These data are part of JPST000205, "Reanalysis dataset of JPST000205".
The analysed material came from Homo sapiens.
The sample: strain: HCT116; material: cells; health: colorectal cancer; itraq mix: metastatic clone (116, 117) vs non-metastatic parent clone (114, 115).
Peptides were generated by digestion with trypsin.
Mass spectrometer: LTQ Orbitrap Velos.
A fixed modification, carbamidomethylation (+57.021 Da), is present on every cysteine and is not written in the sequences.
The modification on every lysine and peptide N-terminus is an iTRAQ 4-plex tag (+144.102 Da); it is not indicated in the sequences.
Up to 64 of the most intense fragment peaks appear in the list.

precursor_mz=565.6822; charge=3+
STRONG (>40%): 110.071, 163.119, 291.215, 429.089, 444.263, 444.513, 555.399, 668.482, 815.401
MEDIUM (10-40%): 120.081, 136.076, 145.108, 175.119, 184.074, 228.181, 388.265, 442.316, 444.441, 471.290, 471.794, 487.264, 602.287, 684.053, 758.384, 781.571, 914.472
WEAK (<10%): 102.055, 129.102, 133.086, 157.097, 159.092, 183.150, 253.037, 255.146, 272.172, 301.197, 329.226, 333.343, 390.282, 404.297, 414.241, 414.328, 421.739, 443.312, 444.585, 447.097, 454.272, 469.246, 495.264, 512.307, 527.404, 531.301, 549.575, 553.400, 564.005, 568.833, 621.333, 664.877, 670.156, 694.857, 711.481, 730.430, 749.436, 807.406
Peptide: ALLLLLVGGVDQSPR (confident, 99%)
Modifications: only the fixed ones; Molecular formula: C74[13C]3H135N20[15N]O21; Precursor mass error: +2.1 ppm; Share of listed intensity explained: 35%; Backbone bonds with an ion: 11 of 14; From protein: DNA replication licensing factor MCM7 (MCM7, P33993)
Identified fragments: whole tag at 145.108; y1 at 175.119; y2-17 at 255.146; y2 at 272.172; b2 at 329.226; b3 at 442.316; y4-18 at 469.246; y4 at 487.264; a4 at 527.404; b4 at 555.399; y5 at 602.287; b5 at 668.482; y7 at 758.384; b6 at 781.571; y8 at 815.401; y9 at 914.472